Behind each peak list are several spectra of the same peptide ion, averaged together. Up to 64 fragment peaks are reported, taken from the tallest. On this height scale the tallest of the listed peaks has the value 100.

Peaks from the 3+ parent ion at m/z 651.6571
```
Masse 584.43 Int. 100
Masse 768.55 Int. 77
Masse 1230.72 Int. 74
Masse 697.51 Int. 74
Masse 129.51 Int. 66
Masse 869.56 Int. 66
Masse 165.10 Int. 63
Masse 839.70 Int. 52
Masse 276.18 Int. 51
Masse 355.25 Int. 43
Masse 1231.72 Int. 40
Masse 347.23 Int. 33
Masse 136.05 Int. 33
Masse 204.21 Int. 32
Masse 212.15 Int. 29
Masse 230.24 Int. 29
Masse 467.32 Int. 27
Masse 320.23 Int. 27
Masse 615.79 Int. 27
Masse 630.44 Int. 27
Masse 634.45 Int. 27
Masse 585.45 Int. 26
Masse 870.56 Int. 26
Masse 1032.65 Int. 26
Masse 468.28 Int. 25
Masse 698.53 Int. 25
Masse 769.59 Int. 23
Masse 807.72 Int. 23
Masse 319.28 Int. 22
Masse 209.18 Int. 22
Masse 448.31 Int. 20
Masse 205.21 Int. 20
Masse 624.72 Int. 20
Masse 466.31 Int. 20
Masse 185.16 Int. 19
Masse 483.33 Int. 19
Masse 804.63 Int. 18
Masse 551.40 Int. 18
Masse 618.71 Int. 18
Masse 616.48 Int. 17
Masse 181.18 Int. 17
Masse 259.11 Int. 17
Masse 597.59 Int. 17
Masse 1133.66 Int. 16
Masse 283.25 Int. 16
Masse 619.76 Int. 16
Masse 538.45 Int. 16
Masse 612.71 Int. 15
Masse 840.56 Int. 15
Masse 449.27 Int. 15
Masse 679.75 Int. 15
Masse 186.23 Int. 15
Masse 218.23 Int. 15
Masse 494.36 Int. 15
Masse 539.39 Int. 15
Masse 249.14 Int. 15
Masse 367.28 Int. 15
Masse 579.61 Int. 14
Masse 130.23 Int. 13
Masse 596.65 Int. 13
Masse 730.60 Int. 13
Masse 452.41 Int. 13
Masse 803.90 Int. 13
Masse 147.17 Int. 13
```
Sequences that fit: {"M[Oxidation]QAM[Oxidation]TKPTYTAITQHAK": "very strong, 99%"}
Modified residues: oxidation on M1 and oxidation on M4; Calculated monoisotopic mass: 1951.9496 Da; Bonds covered: 14 of 16
Interpreted peaks: y1 147.17, y2 218.23, y3 355.25, y4 483.33, y5 584.43, y6 697.51, y7 768.55, y8 869.56, y9 1032.65, y10 1133.66, y11 1230.72, y11^2 615.79, y13^2 730.60, y14^2 803.90, y15^2 839.70, b2 276.18, b3 347.23, b4 494.36, b15^3 579.61, b2-NH3 259.11, b8-H2O^2 452.41, a3 319.28, y4-NH3 or a4 466.31, imm Y 136.05, y5 iso1 585.45, y6 iso1 698.53, y7 iso1 769.59, y8 iso1 870.56, y11 iso1 1231.72

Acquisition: The sample was prepared from Zea mays. These are HCD spectra. Expect fragment mass errors of up to 0.5 m/z.